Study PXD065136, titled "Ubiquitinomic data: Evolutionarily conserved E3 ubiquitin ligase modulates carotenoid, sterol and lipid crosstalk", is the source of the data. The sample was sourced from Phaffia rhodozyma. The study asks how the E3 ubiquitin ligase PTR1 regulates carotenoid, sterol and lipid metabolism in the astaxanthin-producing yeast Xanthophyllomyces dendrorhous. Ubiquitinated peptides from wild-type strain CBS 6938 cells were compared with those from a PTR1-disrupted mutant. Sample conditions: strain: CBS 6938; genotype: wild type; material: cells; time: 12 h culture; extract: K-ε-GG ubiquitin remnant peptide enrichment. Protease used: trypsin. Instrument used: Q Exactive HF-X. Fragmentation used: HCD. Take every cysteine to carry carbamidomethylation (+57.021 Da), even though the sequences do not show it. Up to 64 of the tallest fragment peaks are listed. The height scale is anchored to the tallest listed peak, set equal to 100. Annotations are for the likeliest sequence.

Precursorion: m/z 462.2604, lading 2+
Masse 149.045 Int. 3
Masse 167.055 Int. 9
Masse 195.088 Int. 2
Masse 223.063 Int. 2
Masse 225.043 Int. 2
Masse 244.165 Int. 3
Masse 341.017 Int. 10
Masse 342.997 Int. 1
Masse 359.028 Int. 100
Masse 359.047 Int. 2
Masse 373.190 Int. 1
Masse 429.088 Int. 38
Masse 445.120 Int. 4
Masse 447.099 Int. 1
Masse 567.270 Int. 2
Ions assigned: 244.17: y2 +PK | 195.09: b2 +GH | 567.27: b5 +CLV
Ranked matches:
- GHCLVIPK [0.90]
PTMs: only the fixed ones
Intensity explained: 4%
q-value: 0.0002
Source protein: Hit family protein 1 (A0A0F7SL95)
Organism: Phaffia rhodozyma
Measured neutral mass: 922.506 Da
Order not shown by the fragments: G1-H2, C3-V5, P7-K8